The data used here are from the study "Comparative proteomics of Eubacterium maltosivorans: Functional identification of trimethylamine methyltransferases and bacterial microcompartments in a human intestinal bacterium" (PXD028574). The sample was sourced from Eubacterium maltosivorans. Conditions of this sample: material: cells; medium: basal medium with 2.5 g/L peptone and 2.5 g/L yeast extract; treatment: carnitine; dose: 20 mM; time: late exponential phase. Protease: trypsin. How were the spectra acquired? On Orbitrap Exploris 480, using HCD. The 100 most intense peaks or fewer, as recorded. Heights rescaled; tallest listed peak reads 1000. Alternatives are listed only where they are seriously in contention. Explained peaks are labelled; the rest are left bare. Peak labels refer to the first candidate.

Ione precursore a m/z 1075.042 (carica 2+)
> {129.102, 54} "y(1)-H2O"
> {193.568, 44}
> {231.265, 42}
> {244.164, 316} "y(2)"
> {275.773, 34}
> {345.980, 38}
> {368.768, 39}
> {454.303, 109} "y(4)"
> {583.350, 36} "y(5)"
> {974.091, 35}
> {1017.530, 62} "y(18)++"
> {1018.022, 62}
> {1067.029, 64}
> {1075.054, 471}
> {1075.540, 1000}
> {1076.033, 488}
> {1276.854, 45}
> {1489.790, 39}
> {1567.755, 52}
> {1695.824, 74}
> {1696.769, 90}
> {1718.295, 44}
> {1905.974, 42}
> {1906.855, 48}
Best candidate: DRYLTPIFGTEASDEPLPK (60%)
Neutral mass: 2148.069 Da